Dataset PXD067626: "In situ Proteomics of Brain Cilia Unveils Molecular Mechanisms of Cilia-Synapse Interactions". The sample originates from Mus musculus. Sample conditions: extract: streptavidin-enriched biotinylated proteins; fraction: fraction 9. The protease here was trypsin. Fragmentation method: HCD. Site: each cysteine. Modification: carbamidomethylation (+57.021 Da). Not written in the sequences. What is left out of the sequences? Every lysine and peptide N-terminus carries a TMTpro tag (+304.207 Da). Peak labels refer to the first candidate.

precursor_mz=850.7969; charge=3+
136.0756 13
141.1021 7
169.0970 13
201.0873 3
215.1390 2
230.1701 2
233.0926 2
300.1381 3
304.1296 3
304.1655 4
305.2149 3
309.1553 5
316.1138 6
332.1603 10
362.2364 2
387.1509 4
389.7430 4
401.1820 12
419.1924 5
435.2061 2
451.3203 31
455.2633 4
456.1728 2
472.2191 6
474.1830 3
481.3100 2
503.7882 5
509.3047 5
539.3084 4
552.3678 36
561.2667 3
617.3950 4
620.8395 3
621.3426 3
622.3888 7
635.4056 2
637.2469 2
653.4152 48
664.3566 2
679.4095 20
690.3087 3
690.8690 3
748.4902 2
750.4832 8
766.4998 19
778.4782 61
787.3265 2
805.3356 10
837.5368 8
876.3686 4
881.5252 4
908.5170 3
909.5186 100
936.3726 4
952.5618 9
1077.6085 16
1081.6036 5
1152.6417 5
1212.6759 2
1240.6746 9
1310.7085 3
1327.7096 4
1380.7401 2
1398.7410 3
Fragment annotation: 451.3203 [y_1], 552.3678 [y_2], 653.4152 [y_3], 766.4998 [y_4], 837.5368 [y_5], 952.5618 [y_6], 1081.6036 [y_7], 1152.6417 [y_8], 1310.7085 [y_10], 362.2364 [b_1], 509.3047 [b_2], 622.3888 [b_3], 679.4095 [b_4], 778.4782 [b_5], 909.5186 [b_6], 1077.6085 [b_8], 1240.6746 [b_9], 1327.7096 [b_10], 1398.7410 [b_11], 635.4056 [y_3-18], 748.4902 [y_4-18], 1380.7401 [b_11-18], 481.3100 [a_2], 750.4832 [a_5], 881.5252 [a_6], 1212.6759 [a_9], 141.1021 [internal PA-28], 169.0970 [internal PA], 201.0873 [internal AE], 215.1390 [internal LT], 300.1381 [internal MPA], 316.1138 [internal AED], 332.1603 [internal PAY], 387.1509 [internal AAED], 419.1924 [internal PAYS], 561.2667 [internal PAYSAA], 136.0756 [imm Y], 305.2149 [cleaved tag]
Peptide: GFLGVMPAYSAAEDALTTK (0.99)
Mods: only the fixed ones; Elemental formula: C103[13C]14H186N22[15N]4O34S; Precursor error: -0.3 ppm; Explained intensity: 83%; Backbone bonds with an ion: 17 of 18; Source protein: Ketimine reductase mu-crystallin (Crym, O54983); Position in protein: 57-75; Measured neutral mass: 2549.369 Da; Order taken from the database: P7-A8